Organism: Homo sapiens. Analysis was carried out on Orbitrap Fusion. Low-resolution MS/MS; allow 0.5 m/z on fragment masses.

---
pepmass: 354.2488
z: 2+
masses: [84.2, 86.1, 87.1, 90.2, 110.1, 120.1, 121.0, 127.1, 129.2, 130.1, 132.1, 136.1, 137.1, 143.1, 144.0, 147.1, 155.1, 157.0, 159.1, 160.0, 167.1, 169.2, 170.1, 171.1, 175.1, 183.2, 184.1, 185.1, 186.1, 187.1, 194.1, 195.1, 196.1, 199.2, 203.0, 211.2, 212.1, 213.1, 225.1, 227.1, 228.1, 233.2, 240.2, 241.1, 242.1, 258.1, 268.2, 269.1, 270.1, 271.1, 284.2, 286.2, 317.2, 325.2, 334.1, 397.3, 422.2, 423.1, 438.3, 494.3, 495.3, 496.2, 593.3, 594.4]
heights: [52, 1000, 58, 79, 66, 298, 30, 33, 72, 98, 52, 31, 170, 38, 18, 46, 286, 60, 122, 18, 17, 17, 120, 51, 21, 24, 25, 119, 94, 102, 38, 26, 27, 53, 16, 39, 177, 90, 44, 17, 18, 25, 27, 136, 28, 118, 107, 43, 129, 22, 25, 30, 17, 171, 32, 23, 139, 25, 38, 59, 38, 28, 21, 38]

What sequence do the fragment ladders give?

Taking the precursor at m/z 354.2488 with its charge of 2+, we get a neutral mass of 706.483 Da.

y fragments, read from the C-terminus, starting with one water and one proton (19.018):
y(n) 155.1: +136.1 = a stretch that the mass alone does not identify
y(n) 212.1: +57.0 = G
y(n) 325.2: +113.1 = L/I
y(n) 438.3: +113.1 = L/I
y(n) 594.4: +156.1 = a gap, perhaps R, or G + V
From the last y ion up to MH+: 113.1 = L/I

These singly charged ions give only part of the sequence: L<gap 156.1>LLG<gap 136.1>. Any L could be I.

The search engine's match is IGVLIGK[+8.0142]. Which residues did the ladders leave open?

156.1: GV, 156.090 by calculation
136.1: K[+8.0142], 136.109 by calculation
Calculated mass 706.483 Da; observed 706.483 Da.

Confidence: almost certain, 99%
Annotated peaks: 155.1 -> y(1) | 212.1 -> y(2) | 325.2 -> y(3) | 438.3 -> y(4) | 594.4 -> y(6) | 270.1 -> b(3) | 137.1 -> y(1)-18 | 194.1 -> y(2)-18 | 143.1 -> a(2)